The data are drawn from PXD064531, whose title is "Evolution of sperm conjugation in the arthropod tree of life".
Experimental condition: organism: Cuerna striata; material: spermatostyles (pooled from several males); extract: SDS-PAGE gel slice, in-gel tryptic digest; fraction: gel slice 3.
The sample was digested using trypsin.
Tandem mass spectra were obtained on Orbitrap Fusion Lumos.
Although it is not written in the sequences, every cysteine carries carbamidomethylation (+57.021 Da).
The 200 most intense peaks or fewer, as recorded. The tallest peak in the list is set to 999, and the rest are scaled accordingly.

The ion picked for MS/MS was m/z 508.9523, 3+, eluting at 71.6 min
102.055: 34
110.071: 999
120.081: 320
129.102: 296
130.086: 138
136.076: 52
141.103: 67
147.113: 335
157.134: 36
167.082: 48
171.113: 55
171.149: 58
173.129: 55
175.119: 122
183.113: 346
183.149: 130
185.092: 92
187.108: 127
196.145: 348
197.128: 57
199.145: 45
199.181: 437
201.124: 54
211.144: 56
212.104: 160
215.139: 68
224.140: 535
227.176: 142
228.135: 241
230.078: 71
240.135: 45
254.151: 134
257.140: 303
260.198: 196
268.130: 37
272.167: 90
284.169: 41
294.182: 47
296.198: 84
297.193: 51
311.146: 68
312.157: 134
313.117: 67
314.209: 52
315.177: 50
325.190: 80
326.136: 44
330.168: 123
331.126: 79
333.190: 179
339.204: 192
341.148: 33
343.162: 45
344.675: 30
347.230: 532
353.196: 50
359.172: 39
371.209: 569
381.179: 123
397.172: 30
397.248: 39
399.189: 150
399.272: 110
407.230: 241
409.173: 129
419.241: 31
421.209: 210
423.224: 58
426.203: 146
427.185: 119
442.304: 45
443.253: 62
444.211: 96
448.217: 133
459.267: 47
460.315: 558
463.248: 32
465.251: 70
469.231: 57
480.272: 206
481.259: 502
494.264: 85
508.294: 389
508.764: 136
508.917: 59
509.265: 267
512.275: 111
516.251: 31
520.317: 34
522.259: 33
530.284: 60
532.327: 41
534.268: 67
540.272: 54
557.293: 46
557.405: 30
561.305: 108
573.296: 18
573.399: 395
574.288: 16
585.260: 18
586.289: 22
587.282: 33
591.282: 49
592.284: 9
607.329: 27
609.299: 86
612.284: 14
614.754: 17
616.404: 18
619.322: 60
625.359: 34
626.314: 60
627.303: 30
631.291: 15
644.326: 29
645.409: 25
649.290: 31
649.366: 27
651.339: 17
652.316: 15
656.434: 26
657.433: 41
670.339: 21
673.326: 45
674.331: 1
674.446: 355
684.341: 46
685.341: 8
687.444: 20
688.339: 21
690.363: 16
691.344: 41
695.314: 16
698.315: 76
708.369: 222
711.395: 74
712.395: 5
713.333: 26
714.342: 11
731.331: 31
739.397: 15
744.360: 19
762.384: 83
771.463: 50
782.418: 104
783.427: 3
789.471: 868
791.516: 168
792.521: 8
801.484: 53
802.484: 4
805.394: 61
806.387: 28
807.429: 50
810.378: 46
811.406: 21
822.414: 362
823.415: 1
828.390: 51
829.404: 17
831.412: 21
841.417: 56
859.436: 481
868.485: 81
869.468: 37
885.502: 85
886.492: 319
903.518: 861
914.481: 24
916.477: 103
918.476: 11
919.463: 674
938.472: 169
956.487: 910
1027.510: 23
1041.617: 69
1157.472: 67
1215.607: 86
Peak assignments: 147.113 (y1 +K), 284.169 (y2 +H), 371.209 (y3 +S), 534.268 (y4 +Y), 649.290 (y5 +D), 762.384 (y6 +L), 859.436 (y7 +P), 956.487 (y8 +P), 1027.510 (y9 +A), 227.176 (b2 +II), 129.102 (y1-18), 130.086 (y1-17), 353.196 (y3-18), 516.251 (y4-18), 631.291 (y5-18), 744.360 (y6-18), 841.417 (y7-18), 421.209 (y7-18^2+), 938.472 (y8-18), 199.181 (a2), 423.224 (int PPLD), 586.289 (int PPLDY), 673.326 (int PPLDYS), 110.071 (immonium H), 136.076 (immonium Y), 674.331 (int PPLDYS isotope)
Rank 1: IILGTAPPLDYSHK (99%)
Mods: none
Molecular formula: C71H113N17O20
Precursor mass error: +0.2 ppm
Matched intensity: 24%
Bond coverage: 10 of 13
Protein match: Peptidase S1 domain-containing protein (g.14695, A0A1B6FJJ5)
Position in protein: 58-71
Precursor neutral mass: 1523.835 Da
Likely also present: LNDTILSLK, charge 2, m/z 508.80; its peaks: 228.135 (b2), 260.198 (y2), 343.162 (b3), 347.230 (y3), 444.211 (b4), 460.315 (y4), 557.293 (b5), 573.399 (y5), 674.446 (y6), 789.471 (y7), 903.518 (y8)